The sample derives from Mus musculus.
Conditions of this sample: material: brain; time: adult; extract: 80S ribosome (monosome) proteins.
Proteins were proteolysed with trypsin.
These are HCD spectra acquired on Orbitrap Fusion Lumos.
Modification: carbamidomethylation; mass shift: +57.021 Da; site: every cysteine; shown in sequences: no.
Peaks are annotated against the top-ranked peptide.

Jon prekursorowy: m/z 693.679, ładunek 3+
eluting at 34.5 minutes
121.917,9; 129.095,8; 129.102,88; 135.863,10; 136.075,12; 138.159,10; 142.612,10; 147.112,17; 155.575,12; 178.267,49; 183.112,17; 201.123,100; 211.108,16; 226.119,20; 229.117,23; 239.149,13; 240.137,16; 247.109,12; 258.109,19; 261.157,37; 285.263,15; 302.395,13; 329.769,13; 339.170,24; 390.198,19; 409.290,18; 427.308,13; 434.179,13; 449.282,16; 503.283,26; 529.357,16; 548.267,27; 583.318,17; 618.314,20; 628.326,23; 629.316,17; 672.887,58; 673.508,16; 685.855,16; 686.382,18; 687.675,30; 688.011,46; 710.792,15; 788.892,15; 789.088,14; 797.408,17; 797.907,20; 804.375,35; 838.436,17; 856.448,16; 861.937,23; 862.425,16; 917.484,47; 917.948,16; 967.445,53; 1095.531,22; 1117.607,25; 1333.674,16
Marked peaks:
| m/z | ion |
|---|---|
| 147.112 | y1 |
| 261.157 | y2 |
| 390.198 | y3 |
| 503.283 | y4 |
| 618.314 | y5 |
| 804.375 | y7 |
| 967.445 | y8 |
| 1095.531 | y9 |
| 548.267 | y9²⁺ |
| 797.408 | y13²⁺ |
| 861.937 | y14²⁺ |
| 229.117 | b2 |
| 856.448 | b7 |
| 788.892 | b13²⁺ |
| 129.102 | y1-H2O |
| 211.108 | b2-H2O |
| 339.170 | b3-H2O |
| 838.436 | b7-H2O |
| 629.316 | b10-H2O²⁺ |
| 201.123 | a2 |
| 687.675 | precursor-H2O³⁺ |
| 688.011 | precursor-NH3³⁺ |
| 258.109 | internal QE |
| 136.075 | Imm-Y |
| 797.907 | y13²⁺ M+1 |
Interpretation: EVQEKIEQKYDADLENK [99%]
Formula: C89H143N23O34; Backbone bonds with an ion: 12 of 16; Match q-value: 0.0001; Measured neutral mass: 2078.015 Da